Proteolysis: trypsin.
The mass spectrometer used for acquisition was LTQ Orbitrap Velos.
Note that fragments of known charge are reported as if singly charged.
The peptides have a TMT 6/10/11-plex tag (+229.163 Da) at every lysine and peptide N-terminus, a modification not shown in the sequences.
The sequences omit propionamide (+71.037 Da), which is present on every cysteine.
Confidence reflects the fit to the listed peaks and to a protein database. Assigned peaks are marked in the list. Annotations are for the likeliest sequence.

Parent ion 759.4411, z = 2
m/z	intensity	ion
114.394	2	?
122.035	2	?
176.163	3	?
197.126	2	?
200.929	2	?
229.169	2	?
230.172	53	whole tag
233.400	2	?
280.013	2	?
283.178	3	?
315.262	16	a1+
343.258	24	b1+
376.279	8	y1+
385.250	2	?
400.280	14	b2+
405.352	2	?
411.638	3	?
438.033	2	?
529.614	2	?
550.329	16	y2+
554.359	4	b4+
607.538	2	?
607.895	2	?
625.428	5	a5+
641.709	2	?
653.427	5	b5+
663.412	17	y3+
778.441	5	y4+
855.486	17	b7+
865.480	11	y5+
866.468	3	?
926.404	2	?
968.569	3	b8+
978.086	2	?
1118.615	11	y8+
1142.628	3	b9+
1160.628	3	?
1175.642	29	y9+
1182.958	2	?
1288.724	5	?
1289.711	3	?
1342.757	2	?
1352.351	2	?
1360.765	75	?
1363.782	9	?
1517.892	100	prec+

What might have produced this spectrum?
LGPGVSDICK, probability 0.99

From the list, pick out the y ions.
y1, y2, y3, y4, y5, y8 and y9.

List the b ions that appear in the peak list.
b1, b2, b4, b5, b7, b8 and b9.

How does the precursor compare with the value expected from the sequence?
The error is -0.8 ppm, given a calculated m/z of 759.4417.